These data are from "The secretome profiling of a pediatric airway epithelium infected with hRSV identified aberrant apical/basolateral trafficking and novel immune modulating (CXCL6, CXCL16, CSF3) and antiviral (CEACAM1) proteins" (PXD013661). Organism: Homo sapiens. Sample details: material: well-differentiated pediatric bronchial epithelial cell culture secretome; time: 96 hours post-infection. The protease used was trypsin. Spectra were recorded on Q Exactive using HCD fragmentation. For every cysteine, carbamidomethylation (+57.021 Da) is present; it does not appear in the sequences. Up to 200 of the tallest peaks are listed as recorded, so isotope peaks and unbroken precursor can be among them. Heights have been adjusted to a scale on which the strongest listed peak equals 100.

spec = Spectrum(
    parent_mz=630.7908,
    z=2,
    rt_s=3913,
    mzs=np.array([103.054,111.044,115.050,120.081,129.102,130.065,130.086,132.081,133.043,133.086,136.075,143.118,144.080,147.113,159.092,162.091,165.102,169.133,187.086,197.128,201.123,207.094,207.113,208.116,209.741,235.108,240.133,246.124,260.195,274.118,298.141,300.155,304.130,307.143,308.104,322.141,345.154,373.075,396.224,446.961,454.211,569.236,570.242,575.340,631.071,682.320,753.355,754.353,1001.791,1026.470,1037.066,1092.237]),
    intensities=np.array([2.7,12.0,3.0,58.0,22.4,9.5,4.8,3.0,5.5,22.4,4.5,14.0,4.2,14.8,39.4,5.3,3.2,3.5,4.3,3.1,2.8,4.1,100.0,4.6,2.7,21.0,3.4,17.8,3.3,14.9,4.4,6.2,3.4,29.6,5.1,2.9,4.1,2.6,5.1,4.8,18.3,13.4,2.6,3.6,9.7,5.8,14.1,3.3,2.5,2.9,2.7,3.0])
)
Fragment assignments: 120.081 F immonium, 129.102 y1-H2O+, 130.086 y1-NH3+, 133.043 C(cam) immonium, 147.113 y1+, 159.092 W immonium, 207.113 a2+, 208.116 a2+ 13C, 235.108 b2+, 246.124 SW-CO internal, 274.118 SW internal, 300.155 ALD internal, 304.130 b3-H2O+, 307.143 y2+, 308.104 FC internal, 322.141 b3+, 345.154 SWA internal, 454.211 y3+, 569.236 y4+, 570.242 y4+ 13C, 682.320 y5+, 753.355 y6+, 754.353 y6+ 13C, 1026.470 y8+
Proposed peptides:
1. SFSWALDFCK	99%
Molecular formula: C59H81N13O16S
Calculated monoisotopic mass: 1259.5645 Da
Matched intensity: 74%
Cleavages seen: 8 of 9
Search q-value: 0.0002
From protein: 3-galactosyl-N-acetylglucosaminide 4-alpha-L-fucosyltransferase FUT3 (FUT3, P21217)
Residues: 330-339
Taxon: Homo sapiens
Stretches of unproven order: S1-F2